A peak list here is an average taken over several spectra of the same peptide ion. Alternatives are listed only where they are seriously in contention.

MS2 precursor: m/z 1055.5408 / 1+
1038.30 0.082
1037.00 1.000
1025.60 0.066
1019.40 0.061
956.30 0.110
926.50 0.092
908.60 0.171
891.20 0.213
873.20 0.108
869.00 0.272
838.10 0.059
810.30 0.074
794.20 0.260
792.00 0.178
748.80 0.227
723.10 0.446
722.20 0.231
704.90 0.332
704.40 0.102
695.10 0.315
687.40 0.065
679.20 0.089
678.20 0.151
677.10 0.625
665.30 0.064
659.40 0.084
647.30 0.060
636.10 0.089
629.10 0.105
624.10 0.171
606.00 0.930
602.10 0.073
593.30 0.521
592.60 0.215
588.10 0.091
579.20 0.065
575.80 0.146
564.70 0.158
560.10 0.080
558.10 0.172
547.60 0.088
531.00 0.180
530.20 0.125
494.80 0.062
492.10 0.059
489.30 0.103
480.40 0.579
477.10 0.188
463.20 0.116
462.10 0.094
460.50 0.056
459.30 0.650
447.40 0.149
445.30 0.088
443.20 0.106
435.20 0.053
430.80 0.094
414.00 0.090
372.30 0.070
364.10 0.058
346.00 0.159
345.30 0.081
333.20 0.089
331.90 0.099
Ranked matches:
  VSFELFADK (confidence 0.99)
PTMs: none
Bond coverage: 5 of 8
Taxon: Homo sapiens
Stretches of unproven order: S2-F3, L5-F6, D8-K9
Peak assignments: 593.30 -> y5 | 723.10 -> b6 | 695.10 -> a6 | 794.20 -> b7 | 722.20 -> y6 | 891.20 -> b8-H2O | 558.10 -> b5-H2O | 463.20 -> b4 | 956.30 -> y8 | 462.10 -> y4-H2O

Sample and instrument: Organism: Homo sapiens. Spectra were acquired by CID fragmentation. Expect fragment mass errors of up to 0.5 m/z.